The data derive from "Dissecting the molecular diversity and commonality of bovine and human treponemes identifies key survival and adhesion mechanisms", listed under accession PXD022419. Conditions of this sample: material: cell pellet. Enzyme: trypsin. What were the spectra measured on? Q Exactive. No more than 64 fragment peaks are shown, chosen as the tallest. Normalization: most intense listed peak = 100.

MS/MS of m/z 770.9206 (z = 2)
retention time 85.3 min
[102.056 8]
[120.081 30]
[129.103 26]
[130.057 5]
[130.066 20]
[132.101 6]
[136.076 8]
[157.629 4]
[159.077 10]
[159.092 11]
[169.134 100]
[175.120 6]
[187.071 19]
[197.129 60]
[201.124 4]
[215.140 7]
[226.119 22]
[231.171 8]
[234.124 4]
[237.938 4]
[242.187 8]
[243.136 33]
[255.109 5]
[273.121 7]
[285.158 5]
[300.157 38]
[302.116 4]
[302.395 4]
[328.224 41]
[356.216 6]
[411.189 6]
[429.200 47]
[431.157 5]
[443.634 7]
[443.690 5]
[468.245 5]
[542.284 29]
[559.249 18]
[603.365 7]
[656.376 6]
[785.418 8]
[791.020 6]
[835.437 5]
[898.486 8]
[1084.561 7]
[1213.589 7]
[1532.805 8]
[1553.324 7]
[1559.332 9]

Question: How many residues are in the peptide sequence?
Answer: Number of residues: 13.

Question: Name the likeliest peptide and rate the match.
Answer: DAIELIKDWEPVL
Confidence: high, 99%

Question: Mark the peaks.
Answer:
429.200: b4
328.224: y3
300.157: b3
542.284: b5
187.071: b2
559.249: internal KDWE
159.092: imm(W)
159.077: a2
102.056: imm(E)
231.171: y2
898.486: b8
1213.589: b10
1084.561: b9
411.189: b4-H2O
356.216: internal IEL
132.101: y1
431.157: internal DWE

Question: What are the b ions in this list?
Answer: b2, b3, b4, b5, b8, b9 and b10.